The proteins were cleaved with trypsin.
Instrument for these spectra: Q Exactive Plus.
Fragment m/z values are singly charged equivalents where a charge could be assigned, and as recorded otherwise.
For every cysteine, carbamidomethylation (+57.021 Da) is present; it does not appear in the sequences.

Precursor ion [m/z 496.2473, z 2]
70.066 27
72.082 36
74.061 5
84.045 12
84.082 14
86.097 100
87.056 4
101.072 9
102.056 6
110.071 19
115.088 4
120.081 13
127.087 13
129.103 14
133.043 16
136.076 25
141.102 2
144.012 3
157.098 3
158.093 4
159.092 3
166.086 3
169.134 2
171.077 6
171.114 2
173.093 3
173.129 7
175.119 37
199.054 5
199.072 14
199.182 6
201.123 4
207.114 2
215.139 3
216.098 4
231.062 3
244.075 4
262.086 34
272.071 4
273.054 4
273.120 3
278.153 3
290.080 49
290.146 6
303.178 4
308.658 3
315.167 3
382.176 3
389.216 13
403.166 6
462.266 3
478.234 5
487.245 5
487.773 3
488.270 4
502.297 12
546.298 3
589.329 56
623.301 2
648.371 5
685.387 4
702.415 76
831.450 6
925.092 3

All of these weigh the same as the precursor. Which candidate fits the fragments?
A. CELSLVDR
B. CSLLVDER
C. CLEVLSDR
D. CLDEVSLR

A: CELSLVDR.

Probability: 99%
Peak assignments:
175.119  y1
290.146  y2
389.216  y3
502.297  y4
589.329  y5
702.415  y6
831.450  y7
290.080  b2
403.166  b3
158.093  y1-NH3
273.120  y2-NH3
685.387  y6-NH3
272.071  b2-H2O
133.043  a1
262.086  a2
487.245  precursor-H2O^2+
173.129  internal LS-CO
201.123  internal LS
72.082  imm. V
84.045  imm. E-H2O
86.097  imm. L/I
102.056  imm. E